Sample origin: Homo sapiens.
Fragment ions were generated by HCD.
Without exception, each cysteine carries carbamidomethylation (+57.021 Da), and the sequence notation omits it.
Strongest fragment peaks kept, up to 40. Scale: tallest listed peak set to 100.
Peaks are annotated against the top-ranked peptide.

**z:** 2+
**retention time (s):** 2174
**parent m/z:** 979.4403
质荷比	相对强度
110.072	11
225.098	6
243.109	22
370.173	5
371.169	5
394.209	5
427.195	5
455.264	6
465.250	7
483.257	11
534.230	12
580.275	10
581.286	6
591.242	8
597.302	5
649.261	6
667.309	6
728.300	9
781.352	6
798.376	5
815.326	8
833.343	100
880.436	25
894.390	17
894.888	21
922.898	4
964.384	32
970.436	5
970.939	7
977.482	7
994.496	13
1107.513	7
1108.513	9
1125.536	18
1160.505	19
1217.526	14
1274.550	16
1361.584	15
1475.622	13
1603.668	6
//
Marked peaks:
- Imm-H, 110.072
- y2-H2O, 225.098
- y2, 243.109
- y3, 371.169
- b5-H2O, 394.209
- int(PSGAN), 427.195
- a6, 455.264
- b6-H2O, 465.250
- b6, 483.257
- y4, 534.230
- b7-NH3, 580.275
- int(PSDYQ), 591.242
- b7, 597.302
- y5, 649.261
- b8-NH3, 667.309
- int(PSDYQH), 728.300
- b10-NH3, 781.352
- b10, 798.376
- y7-H2O, 815.326
- y7, 833.343
- y18^2, 894.390
- y18^2 13C, 894.888
- y19^2, 922.898
- y8, 964.384
- parent-H2O^2, 970.436
- parent-H2O^2 13C, 970.939
- b12, 994.496
- b13-NH3, 1108.513
- b13, 1125.536
- y10, 1160.505
- y11, 1217.526
- y12, 1274.550
- y13, 1361.584
- y14, 1475.622
Sequence: LGPSGANSGGPVMPSDYQHS
How sure: 99%
Monoisotopic mass: 1956.8636 Da; Precursor error: +1.3 ppm; Intensity explained: 89%; Bonds covered: 13 of 19; Protein match: Cyclin-dependent kinase 19 (CDK19, Q9BWU1); Taxon: Homo sapiens; Order taken from the database: P3-A6, P11-V12, P14-S15, H19-S20